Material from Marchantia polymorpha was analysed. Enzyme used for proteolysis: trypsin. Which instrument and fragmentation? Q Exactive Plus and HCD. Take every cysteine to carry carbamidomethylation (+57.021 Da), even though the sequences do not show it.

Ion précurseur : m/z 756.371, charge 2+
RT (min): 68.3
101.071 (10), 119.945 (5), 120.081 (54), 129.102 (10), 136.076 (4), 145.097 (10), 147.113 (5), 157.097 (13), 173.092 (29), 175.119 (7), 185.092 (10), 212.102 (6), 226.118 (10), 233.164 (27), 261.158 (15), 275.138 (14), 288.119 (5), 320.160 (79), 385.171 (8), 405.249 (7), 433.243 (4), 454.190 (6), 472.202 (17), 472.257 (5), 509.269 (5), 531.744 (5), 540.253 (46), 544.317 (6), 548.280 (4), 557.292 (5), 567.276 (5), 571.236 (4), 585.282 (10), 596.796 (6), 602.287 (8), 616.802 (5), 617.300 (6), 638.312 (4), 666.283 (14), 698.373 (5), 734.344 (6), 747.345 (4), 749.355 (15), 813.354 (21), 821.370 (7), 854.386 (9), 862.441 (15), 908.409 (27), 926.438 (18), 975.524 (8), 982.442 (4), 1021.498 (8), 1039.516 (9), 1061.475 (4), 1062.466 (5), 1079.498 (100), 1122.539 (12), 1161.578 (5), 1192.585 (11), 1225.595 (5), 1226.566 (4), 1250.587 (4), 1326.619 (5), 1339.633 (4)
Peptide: TAFLPQSEETFNK
Certainty: almost certain
Elemental formula: C68H102N16O23
Bond coverage: 9 of 12
Source protein: Uncharacterized protein (AXG93_412s1270, A0A176VMU1)
Location: 196-208
Matched peaks: 147.113 -> y1 +K; 261.158 -> y2 +N; 509.269 -> y4 +TF; 638.312 -> y5 +E; 854.386 -> y7 +SE; 982.442 -> y8 +Q; 1079.498 -> y9 +P; 540.253 -> y9^2; 1192.585 -> y10 +L; 596.796 -> y10^2; 173.092 -> b2 +TA; 320.160 -> b3 +F; 433.243 -> b4 +L; 129.102 -> y1-H2O; 1061.475 -> y9-H2O; 1062.466 -> y9-NH3; 531.744 -> y9-NH3^2; 145.097 -> a2; 405.249 -> a4; 226.118 -> int PQ; 571.236 -> int PQSEE; 101.071 -> imm. Q; 120.081 -> imm. F
Likely also present: SPTGEIIFGGETM[+15.9949]R, charge 2, m/z 755.86; its peaks: 175.119 -> y1; 185.092 -> b2; 472.202 -> b5; 585.282 -> b6; 666.283 -> y6; 698.373 -> b7; 813.354 -> y7; 926.438 -> y8; 1039.516 -> y9